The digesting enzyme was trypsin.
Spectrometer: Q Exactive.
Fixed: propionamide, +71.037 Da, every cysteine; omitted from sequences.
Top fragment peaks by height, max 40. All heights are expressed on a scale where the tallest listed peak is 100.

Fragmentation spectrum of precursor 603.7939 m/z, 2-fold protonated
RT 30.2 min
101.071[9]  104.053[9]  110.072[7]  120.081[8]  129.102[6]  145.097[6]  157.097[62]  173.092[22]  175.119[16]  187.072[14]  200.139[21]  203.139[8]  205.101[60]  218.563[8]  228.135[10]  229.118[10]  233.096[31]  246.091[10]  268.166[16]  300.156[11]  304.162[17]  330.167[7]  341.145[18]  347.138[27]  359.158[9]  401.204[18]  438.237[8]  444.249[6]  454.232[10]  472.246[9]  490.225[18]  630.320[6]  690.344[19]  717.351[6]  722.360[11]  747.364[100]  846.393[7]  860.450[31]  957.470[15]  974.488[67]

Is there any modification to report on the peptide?
No.

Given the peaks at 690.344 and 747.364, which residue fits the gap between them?
Observed 57.020, residue mass 57.021, matched to glycine (G).

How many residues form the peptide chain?
Its length is 11 residues.

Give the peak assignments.
175.119 (y(1)); 304.162 (y(2)); 490.225 (y(4)); 690.344 (y(6)); 747.364 (y(7)); 860.450 (y(8)); 974.488 (y(9)); 233.096 (b(2)); 347.138 (b(3)); 957.470 (y(9)-17); 205.101 (a(2)); 187.072 (GE internal); 200.139 (NL-28 internal); 228.135 (NL internal); 246.091 (MN internal); 300.156 (LGE internal); 104.053 (imm(M))

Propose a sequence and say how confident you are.
  TMNLGSLGEER: 0.99